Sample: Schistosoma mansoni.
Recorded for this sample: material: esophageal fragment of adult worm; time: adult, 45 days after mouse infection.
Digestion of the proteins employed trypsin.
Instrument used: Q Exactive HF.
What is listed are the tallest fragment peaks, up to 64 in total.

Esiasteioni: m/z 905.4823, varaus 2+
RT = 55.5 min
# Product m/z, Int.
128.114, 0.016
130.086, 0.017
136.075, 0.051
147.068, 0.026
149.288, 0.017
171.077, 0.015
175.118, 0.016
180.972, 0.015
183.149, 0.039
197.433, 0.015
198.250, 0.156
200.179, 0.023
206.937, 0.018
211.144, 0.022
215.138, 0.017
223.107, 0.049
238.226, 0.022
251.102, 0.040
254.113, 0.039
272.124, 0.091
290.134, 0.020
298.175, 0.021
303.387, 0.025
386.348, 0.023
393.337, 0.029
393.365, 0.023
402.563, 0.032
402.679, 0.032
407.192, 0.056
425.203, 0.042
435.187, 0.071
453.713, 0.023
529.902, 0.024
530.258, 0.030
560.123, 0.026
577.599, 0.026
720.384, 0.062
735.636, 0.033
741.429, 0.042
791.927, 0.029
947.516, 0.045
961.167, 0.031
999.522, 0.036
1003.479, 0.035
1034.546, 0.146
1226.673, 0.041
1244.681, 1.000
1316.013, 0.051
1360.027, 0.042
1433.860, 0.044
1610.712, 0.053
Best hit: TTSYLPLSNISQSATVK
Confidence: 0.90
Modified residues: none
Formula: C79H132N20O28
Monoisotopic mass: 1808.9520 Da
Mass error: -1.1 ppm
Bonds covered: 5 of 16
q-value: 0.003
Measured neutral mass: 1808.950 Da
Stretches of unproven order: T1-S3, Y4-L5, P6-L7, N9-I10, S11-K17
Interpreted peaks: {"130.086": "y1-NH3", "136.075": "Imm-Y", "183.149": "internal LP-CO", "211.144": "internal LP", "223.107": "internal SY-CO", "251.102": "internal SY", "272.124": "b3-H2O", "290.134": "b3", "298.175": "internal PLS", "435.187": "b4-H2O", "720.384": "y7", "947.516": "y9", "1034.546": "y10", "1226.673": "y12-H2O", "1244.681": "y12"}